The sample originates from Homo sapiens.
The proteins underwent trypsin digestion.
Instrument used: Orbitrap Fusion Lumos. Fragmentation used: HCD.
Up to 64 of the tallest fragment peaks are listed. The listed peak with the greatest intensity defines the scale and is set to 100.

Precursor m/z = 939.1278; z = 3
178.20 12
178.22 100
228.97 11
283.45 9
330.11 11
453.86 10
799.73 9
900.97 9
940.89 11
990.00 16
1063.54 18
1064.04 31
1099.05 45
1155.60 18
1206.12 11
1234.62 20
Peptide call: [Acetyl]-ASM[Oxidation]GTLAFDEYGRPFLIIK[GG]DQDR
Est. probability: 90%
Monoisotopic mass: 2814.3647 Da; Intensity explained: 50%; Bonds covered: 6 of 22; Protein match: T-complex protein 1 subunit epsilon (CCT5, P48643); Organism: Homo sapiens; Precursor neutral mass: 2814.362 Da; Stretches of unproven order: A1-M3, D9-R23
What each peak is: y15++ = 990.00; y16++ +F = 1063.54; y17++ +A = 1099.05; y18++ +L = 1155.60; y19++ +T = 1206.12; y20++ +G = 1234.62; b3-H2O = 330.11; y16++ isotope = 1064.04